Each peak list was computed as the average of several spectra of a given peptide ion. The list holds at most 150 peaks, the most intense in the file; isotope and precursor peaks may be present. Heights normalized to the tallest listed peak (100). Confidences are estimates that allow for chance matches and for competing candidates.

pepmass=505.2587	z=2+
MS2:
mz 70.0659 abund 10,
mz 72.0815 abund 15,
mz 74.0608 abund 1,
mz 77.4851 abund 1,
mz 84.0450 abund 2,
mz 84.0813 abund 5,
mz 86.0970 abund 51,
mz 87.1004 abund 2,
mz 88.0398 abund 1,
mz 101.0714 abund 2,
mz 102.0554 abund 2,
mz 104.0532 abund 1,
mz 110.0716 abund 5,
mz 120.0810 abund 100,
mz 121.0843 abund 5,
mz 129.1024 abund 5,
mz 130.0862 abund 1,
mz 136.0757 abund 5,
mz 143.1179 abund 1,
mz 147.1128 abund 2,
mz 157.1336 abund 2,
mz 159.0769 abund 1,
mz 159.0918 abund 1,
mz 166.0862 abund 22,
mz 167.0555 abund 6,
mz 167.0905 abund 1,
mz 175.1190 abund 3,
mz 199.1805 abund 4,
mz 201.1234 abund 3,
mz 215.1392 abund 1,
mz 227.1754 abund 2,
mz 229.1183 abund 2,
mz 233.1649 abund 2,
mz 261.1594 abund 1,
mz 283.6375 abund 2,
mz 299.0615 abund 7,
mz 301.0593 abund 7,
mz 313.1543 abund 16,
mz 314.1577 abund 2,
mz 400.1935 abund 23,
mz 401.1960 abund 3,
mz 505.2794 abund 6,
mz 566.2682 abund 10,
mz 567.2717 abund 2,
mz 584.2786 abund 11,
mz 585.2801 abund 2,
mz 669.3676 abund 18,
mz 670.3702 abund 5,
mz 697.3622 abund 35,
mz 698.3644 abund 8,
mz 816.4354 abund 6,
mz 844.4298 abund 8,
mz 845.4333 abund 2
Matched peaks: 166.0862 = y1, 313.1543 = y2, 400.1935 = b4, 584.2786 = b6, 697.3622 = b7, 844.4298 = b8, 566.2682 = b6-18, 283.6375 = b6-18^2, 669.3676 = a7, 816.4354 = a8, 201.1234 = int(SL), 233.1649 = int(LF-28), 261.1594 = int(LF), 70.0659 = immonium P, 86.0970 = immonium L/I, 88.0398 = immonium D, 120.0810 = immonium F, 87.1004 = immonium L/I isotope, 121.0843 = immonium F isotope, 167.0905 = y1 isotope, 314.1577 = y2 isotope, 401.1960 = b4 isotope, 567.2717 = b6-18 isotope, 585.2801 = b6 isotope, 670.3702 = a7 isotope, 698.3644 = b7 isotope, 845.4333 = b8 isotope
Call: RAGDPSLFF 99%
Molecular formula: C47H68N12O13; Monoisotopic mass: 1008.5029 Da; Explained intensity: 79%; Bonds covered: 4 of 8; Protein's organism: Escherichia coli; Order not fixed by the main ion series: R1-D4, P5-S6

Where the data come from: The sample originates from Escherichia coli. Spectra were acquired by HCD fragmentation.